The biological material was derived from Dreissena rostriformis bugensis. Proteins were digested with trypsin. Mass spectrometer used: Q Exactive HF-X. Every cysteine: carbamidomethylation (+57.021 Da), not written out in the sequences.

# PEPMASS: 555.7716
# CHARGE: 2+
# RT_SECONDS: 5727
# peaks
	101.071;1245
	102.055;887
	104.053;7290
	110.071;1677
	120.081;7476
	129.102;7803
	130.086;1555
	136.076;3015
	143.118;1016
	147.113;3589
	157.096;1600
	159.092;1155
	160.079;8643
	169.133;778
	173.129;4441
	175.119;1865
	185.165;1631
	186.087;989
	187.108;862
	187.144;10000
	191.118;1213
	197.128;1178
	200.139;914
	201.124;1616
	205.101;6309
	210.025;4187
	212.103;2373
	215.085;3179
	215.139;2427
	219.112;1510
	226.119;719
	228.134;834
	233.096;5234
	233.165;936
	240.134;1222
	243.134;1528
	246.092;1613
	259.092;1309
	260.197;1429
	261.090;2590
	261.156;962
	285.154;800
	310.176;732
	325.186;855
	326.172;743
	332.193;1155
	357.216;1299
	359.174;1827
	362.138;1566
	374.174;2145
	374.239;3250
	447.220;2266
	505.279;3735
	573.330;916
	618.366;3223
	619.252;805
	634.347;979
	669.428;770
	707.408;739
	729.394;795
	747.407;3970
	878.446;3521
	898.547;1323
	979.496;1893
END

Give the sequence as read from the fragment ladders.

A neutral mass of 1109.529 Da follows from the precursor at m/z 555.7716 with charge 2+.

For the y series, read from the C-terminus and start from water plus a proton (19.018):
y1 147.113: +128.095 = K
y2 260.197: +113.084 = L/I
y3 374.239: +114.042 = N
y4 505.279: +131.040 = M
y5 618.366: +113.087 = L/I
y6 747.407: +129.041 = E
y7 878.446: +131.039 = M
y8 979.496: +101.050 = T
Taking the last y ion from MH+ leaves 131.04 = M

The matched peptide reads MTMEIMNLK and has a calculated mass of 1109.528 Da. The masses do not tell L from I, so that choice is not read from the ladders.

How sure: very strong
Peak annotations: 147.113: y1, 260.197: y2, 374.239: y3, 505.279: y4, 618.366: y5, 747.407: y6, 878.446: y7, 979.496: y8, 233.096: b2, 129.102: y1-H2O, 130.086: y1-NH3, 357.216: y3-NH3, 729.394: y6-H2O, 215.085: b2-H2O, 205.101: a2, 359.174: internal IMN, 362.138: internal TME, 374.174: internal MEI, 102.055: Imm-E, 104.053: Imm-M